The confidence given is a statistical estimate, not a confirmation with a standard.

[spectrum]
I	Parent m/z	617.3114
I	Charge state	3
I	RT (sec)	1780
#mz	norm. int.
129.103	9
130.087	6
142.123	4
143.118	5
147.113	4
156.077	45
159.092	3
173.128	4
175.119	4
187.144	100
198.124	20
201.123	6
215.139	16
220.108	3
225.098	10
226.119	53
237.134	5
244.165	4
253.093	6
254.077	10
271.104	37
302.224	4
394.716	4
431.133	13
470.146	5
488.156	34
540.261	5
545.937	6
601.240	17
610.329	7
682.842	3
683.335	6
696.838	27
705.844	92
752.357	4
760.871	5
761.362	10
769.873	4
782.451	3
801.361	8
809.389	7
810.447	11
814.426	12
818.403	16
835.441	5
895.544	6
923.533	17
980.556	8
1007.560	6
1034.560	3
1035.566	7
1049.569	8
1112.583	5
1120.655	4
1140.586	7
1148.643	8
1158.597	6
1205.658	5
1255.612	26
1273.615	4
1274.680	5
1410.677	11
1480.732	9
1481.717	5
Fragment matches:
* 156.077 = y1
* 271.104 = y2
* 431.133 = y3
* 488.156 = y4
* 601.240 = y5
* 801.361 = y7
* 1410.677 = y12
* 705.844 = y12^2
* 769.873 = y13^2
* 818.403 = y14^2
* 545.937 = y14^3
* 215.139 = b2
* 1049.569 = b9
* 253.093 = y2-H2O
* 254.077 = y2-NH3
* 470.146 = y4-H2O
* 696.838 = y12-H2O^2
* 760.871 = y13-H2O^2
* 761.362 = y13-NH3^2
* 809.389 = y14-H2O^2
* 187.144 = a2
* 173.128 = internal SL-CO
* 198.124 = internal PQ-CO
* 201.123 = internal SL
* 226.119 = internal PQ
* 610.329 = internal PQRVE
Assignment: TLPQPQRVESLLGC[Carbamidomethyl]N[Deamidated]H [99%]
Elemental formula: C78H128N24O26S
Calculated mass: 1848.9152 Da
Matched intensity: 70%
Bond coverage: 9 of 15
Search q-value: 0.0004
Observed mass: 1848.912 Da

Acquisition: Organism: Ursus arctos arctos. Conditions of this sample: material: blood plasma (EDTA); extract: 50K MWCO filter permeate. The peptides come from proteins digested with trypsin. For these measurements the instrument was Q Exactive HF and fragmentation was done by HCD.